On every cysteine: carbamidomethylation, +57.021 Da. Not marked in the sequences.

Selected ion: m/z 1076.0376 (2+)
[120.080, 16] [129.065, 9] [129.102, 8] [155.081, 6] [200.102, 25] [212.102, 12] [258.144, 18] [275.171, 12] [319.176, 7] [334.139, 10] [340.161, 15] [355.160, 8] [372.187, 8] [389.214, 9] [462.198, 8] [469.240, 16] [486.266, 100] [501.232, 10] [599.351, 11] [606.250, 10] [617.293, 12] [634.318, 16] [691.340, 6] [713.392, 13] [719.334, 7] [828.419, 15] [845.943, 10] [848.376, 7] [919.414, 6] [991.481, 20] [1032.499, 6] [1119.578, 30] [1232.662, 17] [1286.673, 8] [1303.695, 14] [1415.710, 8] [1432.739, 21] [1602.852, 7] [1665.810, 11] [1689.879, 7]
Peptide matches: {"GAAFDSGIEAIKYDNLPNQK": "near certain"}
Formula: C95H147N25O32; Matched intensity: 88%; Backbone bonds with an ion: 16 of 19; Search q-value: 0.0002; Observed mass: 2150.061 Da; Residues whose order the peaks leave open: G1-A2, F4-D5, Q19-K20
Peaks accounted for:
[120.080, 16](Imm-F) [129.065, 9](b2) [129.102, 8](y1-H2O) [155.081, 6](?) [200.102, 25](b3) [212.102, 12](internal-PN) [258.144, 18](y2-NH3) [275.171, 12](y2) [319.176, 7](?) [334.139, 10](internal-AFD) [340.161, 15](internal-PNQ) [355.160, 8](?) [372.187, 8](y3-NH3) [389.214, 9](y3) [462.198, 8](b5) [469.240, 16](y4-NH3) [486.266, 100](y4) [501.232, 10](?) [599.351, 11](y5) [606.250, 10](b7) [617.293, 12](?) [634.318, 16](?) [691.340, 6](a8) [713.392, 13](y6) [719.334, 7](b8) [828.419, 15](y7) [845.943, 10](?) [848.376, 7](b9) [919.414, 6](b10) [991.481, 20](y8) [1032.499, 6](b11) [1119.578, 30](y9) [1232.662, 17](y10) [1286.673, 8](y11-NH3) [1303.695, 14](y11) [1415.710, 8](y12-NH3) [1432.739, 21](y12) [1602.852, 7](y14) [1665.810, 11](b16) [1689.879, 7](y15)

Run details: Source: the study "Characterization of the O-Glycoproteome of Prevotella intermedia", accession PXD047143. organism=Prevotella intermedia ATCC 25611 = DSM 20706. Experimental condition: strain: ATCC 25611. Enzyme: trypsin. The instrument in this experiment was Orbitrap Fusion Lumos.